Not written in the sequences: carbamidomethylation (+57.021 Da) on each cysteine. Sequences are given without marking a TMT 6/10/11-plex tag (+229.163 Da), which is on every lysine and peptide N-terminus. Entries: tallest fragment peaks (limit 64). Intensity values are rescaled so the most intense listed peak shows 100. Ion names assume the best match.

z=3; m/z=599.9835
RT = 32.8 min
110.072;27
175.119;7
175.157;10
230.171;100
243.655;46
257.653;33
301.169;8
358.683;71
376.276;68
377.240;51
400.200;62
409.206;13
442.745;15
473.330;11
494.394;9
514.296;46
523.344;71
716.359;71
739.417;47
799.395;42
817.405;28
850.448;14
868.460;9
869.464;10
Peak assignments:
y1	376.276
y2	523.344
y4	739.417
y5	868.460
b1	377.240
b2	514.296
b2^2	257.653
b3^2	301.169
b4	716.359
b4^2	358.683
b5	817.405
b5^2	409.206
y5-H2O	850.448
b5-H2O	799.395
b5-H2O^2	400.200
imm. H	110.072
intact tag	230.171
y5 iso1	869.464
Candidate peptides:
1. FHSDTIESEFK [very high, 99%]
Modifications: only the fixed ones
Molecular formula: C76[13C]8H126N16[15N]2O25
Precursor error: -3.5 ppm
Matched intensity: 89%
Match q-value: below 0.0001
Protein: Hemopexin (hpx, Q6PHG2)
Species: Danio rerio
Neutral mass: 1796.929 Da
Order not shown by the fragments: S8-E9

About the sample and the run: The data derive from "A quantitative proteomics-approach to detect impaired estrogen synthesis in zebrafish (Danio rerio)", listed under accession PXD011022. The biological material was derived from Danio rerio. The sample: material: testis; time: 21 days exposure. Proteins were digested with trypsin. These spectra were measured on Q Exactive.